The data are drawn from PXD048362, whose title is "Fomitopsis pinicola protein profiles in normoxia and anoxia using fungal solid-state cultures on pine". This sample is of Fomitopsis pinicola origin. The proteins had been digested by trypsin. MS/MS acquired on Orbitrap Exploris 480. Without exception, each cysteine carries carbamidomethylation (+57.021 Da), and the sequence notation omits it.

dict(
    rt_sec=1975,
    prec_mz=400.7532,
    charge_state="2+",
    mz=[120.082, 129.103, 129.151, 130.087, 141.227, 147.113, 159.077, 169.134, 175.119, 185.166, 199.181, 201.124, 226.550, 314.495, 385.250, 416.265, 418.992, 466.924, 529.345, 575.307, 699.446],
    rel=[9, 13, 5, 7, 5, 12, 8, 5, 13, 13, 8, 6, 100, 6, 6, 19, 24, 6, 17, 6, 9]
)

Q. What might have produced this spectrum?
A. TGLILQR, highly likely, 90%

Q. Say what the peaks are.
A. 416.265 (y3+) | 529.345 (y4+) | 175.119 (y1+) | 699.446 (y6+) | 159.077 (b2+) | 385.250 (b4+)